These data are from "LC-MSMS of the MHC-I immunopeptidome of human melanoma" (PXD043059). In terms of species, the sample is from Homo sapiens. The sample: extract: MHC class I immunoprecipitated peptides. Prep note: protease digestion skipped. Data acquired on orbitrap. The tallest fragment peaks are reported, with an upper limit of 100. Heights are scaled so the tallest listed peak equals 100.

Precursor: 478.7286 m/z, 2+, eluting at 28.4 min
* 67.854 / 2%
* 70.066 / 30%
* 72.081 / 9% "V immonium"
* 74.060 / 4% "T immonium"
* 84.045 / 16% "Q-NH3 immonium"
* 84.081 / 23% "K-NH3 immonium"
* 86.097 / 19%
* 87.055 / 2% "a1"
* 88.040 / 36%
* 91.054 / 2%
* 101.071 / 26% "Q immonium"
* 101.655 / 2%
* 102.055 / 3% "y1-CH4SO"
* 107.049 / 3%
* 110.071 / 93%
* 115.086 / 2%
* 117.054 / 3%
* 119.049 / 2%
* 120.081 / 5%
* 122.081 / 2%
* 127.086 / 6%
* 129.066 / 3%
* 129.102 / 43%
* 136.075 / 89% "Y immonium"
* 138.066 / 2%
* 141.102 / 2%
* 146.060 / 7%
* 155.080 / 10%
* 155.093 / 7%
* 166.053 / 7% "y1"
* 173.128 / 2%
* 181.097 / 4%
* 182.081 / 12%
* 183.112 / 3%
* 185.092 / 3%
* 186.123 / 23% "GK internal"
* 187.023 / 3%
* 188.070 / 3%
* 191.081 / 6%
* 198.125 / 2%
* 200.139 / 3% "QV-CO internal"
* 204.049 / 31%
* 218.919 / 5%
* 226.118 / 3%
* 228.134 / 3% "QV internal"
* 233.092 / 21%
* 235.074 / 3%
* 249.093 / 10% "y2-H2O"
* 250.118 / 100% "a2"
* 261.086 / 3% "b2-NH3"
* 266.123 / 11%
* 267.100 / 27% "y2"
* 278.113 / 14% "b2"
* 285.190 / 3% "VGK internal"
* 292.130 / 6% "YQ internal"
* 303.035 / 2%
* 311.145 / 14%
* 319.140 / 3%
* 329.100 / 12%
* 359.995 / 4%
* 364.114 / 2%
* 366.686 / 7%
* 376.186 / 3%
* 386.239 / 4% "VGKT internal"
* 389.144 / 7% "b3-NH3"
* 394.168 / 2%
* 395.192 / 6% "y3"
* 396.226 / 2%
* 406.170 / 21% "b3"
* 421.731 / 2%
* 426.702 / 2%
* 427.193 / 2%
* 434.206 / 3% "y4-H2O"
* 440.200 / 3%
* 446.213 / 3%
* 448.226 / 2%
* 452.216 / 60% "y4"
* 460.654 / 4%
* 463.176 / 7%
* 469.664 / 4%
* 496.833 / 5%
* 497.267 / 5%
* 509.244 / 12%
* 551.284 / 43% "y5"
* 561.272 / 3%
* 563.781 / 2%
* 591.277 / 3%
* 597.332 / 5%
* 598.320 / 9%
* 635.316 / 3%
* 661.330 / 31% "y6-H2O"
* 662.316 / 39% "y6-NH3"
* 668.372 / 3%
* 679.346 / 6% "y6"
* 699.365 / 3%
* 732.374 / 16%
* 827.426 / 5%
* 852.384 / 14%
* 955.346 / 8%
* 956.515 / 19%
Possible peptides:
1. NYQVGKTM[Oxidation] (prob. 99%)
PTMs: oxidation on M8; Formula: C40H65N11O14S; Calculated mass: 955.4433 Da; Mass error: -0.7 ppm; Matched intensity: 50%; Backbone bonds with an ion: 6 of 7; Source protein: Unconventional myosin-IXa (MYO9A, B2RTY4); Protein's organism: Homo sapiens; Measured neutral mass: 955.443 Da